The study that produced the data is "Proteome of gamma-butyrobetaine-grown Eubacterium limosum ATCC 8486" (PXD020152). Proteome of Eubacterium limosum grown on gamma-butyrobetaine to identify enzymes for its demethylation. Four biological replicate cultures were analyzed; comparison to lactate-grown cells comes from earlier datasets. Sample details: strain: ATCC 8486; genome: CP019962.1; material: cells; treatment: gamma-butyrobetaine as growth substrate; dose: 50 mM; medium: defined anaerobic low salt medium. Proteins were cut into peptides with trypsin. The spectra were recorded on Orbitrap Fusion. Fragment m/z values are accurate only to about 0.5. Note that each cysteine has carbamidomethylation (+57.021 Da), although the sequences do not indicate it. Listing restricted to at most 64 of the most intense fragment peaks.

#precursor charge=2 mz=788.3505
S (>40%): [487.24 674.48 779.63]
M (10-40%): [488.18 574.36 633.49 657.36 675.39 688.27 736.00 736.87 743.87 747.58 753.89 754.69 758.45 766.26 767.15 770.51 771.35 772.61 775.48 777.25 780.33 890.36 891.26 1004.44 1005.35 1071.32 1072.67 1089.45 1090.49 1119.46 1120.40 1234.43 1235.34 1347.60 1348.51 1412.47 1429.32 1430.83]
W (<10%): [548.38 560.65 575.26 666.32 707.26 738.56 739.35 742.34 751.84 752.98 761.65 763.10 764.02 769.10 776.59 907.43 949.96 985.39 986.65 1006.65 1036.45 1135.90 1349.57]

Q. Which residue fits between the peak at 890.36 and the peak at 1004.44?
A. With a residue mass of 114.04, asparagine (N) matches the gap of 114.08.

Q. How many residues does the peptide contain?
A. The peptide has 14 residues.

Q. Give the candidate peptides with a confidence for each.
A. VELDDNDSNSPGWK [99%]

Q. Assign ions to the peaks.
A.
mz,ion
487.24,y4
574.36,y5
688.27,y6
775.48,y7
890.36,y8
1004.44,y9
1119.46,y10
560.65,y10^2
1234.43,y11
1347.60,y12
674.48,y12^2
1089.45,b10
985.39,b9-NH3
1071.32,b10-H2O
1412.47,b13-NH3
779.63,precursor-H2O^2
488.18,y4+i
1090.49,b10+i
1120.40,y10+i
1235.34,y11+i